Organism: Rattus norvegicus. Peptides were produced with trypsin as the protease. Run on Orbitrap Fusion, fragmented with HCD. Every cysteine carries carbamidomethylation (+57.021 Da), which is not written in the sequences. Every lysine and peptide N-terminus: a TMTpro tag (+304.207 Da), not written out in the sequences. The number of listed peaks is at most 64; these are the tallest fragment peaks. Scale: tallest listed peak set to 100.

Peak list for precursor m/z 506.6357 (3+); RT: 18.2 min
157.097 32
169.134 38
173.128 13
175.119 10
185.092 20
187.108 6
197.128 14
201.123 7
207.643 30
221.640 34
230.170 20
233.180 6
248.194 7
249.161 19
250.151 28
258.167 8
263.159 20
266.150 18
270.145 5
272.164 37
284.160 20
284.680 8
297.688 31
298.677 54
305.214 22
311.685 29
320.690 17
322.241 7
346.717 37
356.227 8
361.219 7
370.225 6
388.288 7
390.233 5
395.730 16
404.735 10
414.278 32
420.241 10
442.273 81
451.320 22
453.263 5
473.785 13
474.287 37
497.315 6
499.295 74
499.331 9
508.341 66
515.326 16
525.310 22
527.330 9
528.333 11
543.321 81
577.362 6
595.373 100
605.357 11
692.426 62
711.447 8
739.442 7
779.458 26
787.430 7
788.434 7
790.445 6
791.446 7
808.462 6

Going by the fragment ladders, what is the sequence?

Taking the precursor at m/z 506.6357 with its charge of 3+, we get a neutral mass of 1516.885 Da.

y ladder from the C-terminus, baseline water + proton = 19.018:
y1 451.320: +432.302 = K(+304.21)
y2 508.341: +57.021 = G
y3 595.373: +87.032 = S
y4 692.426: +97.053 = P
y5 779.458: +87.032 = S
Delta (MH+ - last y): 738.43 = an unresolved gap

The b ladder begins at 1.007 (a proton) and is read from the N-terminus:
b1 442.273: +441.266 = H with the terminal +304.21
b2 543.321: +101.048 = T
b4 739.442: +196.121 = a gap that fits P + V (order open)

Result: HT<gap 196.121>SPSGK, incomplete where a mass is shown.

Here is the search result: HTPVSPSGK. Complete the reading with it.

Gap 196.121 -> PV (196.121)
Its calculated mass is 1516.886 Da, and the precursor gives 1516.885.

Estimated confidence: near certain
Assigned peaks: 157.097 is int(SP-CO), 169.134 is int(PV-CO), 185.092 is int(SP), 187.108 is int(VS), 197.128 is int(PV), 221.640 is b(1) 2+, 263.159 is b(2)-H2O 2+, 266.150 is int(PVS-H2O), 272.164 is b(2) 2+, 284.160 is int(PVS), 305.214 is cleaved tag, 311.685 is b(3)-H2O 2+, 320.690 is b(3) 2+, 346.717 is y(4) 2+, 361.219 is b(4)-H2O 2+, 370.225 is b(4) 2+, 390.233 is y(5) 2+, 404.735 is b(5)-H2O 2+, 414.278 is a(1), 442.273 is b(1), 451.320 is y(1), 453.263 is b(6)-H2O 2+, 508.341 is y(2), 515.326 is a(2), 525.310 is b(2)-H2O, 543.321 is b(2), 577.362 is y(3)-H2O, 595.373 is y(3), 692.426 is y(4), 711.447 is a(4), 739.442 is b(4), 779.458 is y(5), 808.462 is b(5)-H2O